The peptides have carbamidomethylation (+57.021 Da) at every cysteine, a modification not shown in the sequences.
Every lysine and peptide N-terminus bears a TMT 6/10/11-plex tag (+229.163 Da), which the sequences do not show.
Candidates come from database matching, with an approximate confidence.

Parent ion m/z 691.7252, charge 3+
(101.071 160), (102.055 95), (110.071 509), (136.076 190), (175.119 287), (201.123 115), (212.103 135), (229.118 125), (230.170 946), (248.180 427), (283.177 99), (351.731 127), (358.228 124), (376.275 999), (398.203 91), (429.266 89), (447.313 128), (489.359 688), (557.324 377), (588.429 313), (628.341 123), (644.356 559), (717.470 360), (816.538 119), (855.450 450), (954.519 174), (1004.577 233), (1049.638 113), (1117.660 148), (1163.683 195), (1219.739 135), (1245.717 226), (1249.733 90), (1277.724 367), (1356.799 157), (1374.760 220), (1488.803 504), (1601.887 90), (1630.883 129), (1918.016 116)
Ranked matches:
#1 QAQSPGGVSSEVEVLK: near certain
Modified residues: only the fixed ones | Formula: C84[13C]8H155N21[15N]2O30 | Precursor mass error: +0.9 ppm | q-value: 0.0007 | Protein: Liprin-alpha-3 (PPFIA3, O75145) | Protein positions: 139-154 | Neutral mass: 2072.154 Da | Order taken from the database: P5-G7, S9-E11
Fragment annotation: {"immonium Q": 101.07, "immonium E": 102.06, "int(EV-CO)": 201.12, "int(PGG)": 212.10, "int(EV)": 229.12, "tag ion": 230.17, "b1+": 358.23, "y1+": 376.28, "int(PGGVS)": 398.20, "b2+": 429.27, "y2+": 489.36, "b3+": 557.32, "y3+": 588.43, "b4+": 644.36, "y4+": 717.47, "y5+": 816.54, "b7+": 855.45, "b8+": 954.52}

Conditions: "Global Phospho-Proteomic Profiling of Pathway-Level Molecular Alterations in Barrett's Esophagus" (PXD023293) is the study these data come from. Derived from Homo sapiens. Conditions of this sample: material: esophageal biopsy; multiplexed: Barrett's esophagus, paired adjacent normal and non-Barrett's control biopsies. For digestion, trypsin was used. Data were collected on Q Exactive HF-X. Fragments with a clear isotope pattern were recalculated as singly charged ions.